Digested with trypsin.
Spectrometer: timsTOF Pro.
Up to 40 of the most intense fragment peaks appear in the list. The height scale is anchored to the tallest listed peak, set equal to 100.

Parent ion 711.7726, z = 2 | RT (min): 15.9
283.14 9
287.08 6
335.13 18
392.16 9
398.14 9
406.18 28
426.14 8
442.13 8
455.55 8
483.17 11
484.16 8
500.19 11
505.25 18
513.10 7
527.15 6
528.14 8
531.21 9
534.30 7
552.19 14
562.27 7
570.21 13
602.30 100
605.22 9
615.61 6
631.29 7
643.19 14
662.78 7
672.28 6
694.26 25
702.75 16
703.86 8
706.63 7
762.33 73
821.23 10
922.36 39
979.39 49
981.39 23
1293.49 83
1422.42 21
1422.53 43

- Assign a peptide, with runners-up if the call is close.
  EPGC(+57.02)GC(+57.02)C(+57.02)PVC(+57.02)AR
Assignment confidence: 99%

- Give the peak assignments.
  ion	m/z
y5	602.30
y11	1293.49
y6	762.33
y8	979.39
p	1422.53
y7	922.36
y3	406.18
y4	505.25
b6-H2O	643.19
y9++	570.21
b5-H2O	483.17
b7	821.23
b4-H2O	426.14

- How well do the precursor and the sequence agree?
  The expected m/z is 711.7727, making the error -0.1 ppm.

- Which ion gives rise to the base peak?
  Ion: y5. m/z: 602.30. Corresponds to the last 5 residues (PVCAR), charge 1+.

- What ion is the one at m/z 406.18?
  m/z 406.18 = y3; the last 3 residues (CAR), charge 1+.